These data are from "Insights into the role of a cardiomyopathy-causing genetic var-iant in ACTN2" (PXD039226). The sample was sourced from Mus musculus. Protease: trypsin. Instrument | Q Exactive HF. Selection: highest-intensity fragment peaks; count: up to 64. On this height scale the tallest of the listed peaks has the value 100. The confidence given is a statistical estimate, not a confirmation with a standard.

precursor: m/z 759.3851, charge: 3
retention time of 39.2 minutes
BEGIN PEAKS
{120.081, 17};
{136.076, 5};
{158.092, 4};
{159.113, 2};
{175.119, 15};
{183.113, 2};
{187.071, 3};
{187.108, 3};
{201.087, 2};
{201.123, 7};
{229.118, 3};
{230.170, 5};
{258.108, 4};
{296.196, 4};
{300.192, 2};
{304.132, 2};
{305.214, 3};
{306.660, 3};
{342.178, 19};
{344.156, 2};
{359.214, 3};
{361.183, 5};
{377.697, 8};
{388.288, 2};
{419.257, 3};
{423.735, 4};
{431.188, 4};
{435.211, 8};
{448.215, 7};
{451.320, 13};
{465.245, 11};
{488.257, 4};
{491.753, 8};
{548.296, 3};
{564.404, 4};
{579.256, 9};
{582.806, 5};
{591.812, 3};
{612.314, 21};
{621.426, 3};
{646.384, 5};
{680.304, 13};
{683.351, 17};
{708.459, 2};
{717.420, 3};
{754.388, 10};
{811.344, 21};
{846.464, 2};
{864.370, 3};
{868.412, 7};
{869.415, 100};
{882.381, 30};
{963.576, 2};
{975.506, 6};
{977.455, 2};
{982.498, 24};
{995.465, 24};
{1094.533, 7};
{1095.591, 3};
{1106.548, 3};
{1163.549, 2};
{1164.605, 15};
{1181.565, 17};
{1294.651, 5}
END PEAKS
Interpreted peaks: {"y1": 175.119, "y3": 361.183, "y4": 448.215, "y5": 579.256, "y6": 680.304, "y7": 811.344, "y8": 882.381, "y9": 995.465, "y10": 1094.533, "y11": 1181.565, "y12": 1294.651, "b1": 465.245, "b2": 612.314, "b3": 683.351, "b4": 754.388, "b5": 869.415, "b6": 982.498, "b7": 1095.591, "y1-NH3": 158.092, "y3-NH3": 344.156, "y4-NH3": 431.188, "y8-H2O": 864.370, "y9-H2O": 977.455, "y11-H2O": 1163.549, "b8-H2O": 1164.605, "int. SV-CO": 159.113, "int. IS-H2O": 183.113, "int. AD": 187.071, "int. SV": 187.108, "int. IS": 201.123, "int. DI": 229.118, "int. AAD": 258.108, "int. ISV": 300.192, "int. AMT": 304.132, "imm F": 120.081, "whole tag": 305.214}
First choice: [+304.2071]-C[+57.0215]FAADIISVLAMTMSGER
ID confidence: 99%
Modified residues: a TMTpro tag on the N-terminus and carbamidomethylation on C1
Formula: C91[13C]7H163N23[15N]2O30S3
Calculated monoisotopic mass: 2275.1335 Da
Share of listed intensity explained: 75%
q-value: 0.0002
Protein: 26S proteasome non-ATPase regulatory subunit 2 (Psmd2, Q8VDM4)
Position in protein: 120-137
Species: Mus musculus
Order not fixed by the main ion series: G16-E17